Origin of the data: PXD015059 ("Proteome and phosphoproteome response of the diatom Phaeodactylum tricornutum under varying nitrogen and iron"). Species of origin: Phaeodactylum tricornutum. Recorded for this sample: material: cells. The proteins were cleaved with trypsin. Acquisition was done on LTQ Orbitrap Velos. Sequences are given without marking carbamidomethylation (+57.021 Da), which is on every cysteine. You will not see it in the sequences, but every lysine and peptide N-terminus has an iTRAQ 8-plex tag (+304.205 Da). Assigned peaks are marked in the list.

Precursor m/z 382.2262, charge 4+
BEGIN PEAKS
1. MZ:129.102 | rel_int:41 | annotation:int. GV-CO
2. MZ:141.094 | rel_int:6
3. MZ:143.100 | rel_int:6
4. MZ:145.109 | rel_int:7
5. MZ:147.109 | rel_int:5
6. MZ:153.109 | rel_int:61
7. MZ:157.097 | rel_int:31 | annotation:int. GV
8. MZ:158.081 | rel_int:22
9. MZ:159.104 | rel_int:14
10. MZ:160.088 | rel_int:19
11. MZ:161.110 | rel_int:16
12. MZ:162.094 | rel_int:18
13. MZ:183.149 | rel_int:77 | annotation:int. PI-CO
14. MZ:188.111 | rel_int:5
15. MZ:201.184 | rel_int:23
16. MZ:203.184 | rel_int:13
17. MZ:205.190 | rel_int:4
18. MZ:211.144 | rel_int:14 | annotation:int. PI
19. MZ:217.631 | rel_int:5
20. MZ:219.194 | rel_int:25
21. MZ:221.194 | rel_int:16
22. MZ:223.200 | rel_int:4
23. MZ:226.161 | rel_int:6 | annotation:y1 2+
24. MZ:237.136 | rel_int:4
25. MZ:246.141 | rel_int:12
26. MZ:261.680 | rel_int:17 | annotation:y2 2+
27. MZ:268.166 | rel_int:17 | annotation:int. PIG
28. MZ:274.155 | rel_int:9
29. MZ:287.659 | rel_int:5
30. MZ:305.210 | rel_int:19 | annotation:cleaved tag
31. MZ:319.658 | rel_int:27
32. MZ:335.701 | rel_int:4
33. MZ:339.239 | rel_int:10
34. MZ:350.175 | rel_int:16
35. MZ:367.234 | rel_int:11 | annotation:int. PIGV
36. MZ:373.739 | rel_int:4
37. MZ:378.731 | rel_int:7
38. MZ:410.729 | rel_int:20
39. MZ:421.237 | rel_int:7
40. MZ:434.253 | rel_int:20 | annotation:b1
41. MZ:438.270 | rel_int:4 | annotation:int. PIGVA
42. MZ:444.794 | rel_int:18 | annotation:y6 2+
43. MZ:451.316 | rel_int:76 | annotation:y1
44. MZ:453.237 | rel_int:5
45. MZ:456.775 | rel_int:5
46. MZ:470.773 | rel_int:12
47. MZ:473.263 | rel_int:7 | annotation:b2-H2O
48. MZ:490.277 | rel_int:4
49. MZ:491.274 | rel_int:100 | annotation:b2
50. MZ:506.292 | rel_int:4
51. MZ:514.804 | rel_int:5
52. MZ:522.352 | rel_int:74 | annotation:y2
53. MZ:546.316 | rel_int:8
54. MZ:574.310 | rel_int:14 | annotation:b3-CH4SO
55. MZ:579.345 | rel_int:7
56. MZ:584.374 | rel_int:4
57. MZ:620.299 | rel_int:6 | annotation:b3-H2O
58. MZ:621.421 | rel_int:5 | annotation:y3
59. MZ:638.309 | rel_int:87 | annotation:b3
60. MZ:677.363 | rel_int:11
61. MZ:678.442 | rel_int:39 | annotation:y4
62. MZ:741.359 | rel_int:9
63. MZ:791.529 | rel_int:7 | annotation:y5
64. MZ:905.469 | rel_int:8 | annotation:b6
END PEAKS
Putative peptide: EGM(ox)PIGVAK
How sure: 99%
Close rivals: n/a
Mods: oxidation on M3 | Molecular formula: C53[13C]14H116N16[15N]2O19S | Calculated mass: 1524.8795 Da | Bonds covered: 8 of 8 | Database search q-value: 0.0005 | Protein's organism: Phaeodactylum tricornutum | Observed mass: 1524.876 Da | Stretches of unproven order: none